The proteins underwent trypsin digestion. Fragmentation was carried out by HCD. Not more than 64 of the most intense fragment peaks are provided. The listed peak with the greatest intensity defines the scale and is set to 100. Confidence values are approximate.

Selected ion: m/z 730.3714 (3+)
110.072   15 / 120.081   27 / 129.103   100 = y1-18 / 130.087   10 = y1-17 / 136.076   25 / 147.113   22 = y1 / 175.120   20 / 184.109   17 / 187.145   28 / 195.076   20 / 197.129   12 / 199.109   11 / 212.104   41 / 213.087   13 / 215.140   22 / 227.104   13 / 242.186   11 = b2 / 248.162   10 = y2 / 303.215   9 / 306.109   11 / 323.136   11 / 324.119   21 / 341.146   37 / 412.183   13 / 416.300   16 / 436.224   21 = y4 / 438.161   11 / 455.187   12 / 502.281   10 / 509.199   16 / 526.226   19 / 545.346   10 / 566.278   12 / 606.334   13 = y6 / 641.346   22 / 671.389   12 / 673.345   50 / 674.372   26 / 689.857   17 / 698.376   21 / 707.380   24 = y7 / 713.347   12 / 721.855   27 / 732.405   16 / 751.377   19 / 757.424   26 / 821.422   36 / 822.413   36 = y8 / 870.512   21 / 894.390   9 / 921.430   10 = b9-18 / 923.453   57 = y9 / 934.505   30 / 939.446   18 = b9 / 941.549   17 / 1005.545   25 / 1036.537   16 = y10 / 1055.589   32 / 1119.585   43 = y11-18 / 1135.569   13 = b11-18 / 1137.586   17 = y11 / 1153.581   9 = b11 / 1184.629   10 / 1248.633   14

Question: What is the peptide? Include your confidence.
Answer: IKPDPDN[Deamidated]GTITITDTGIGMTK
Certainty: 90%
Next best: nothing close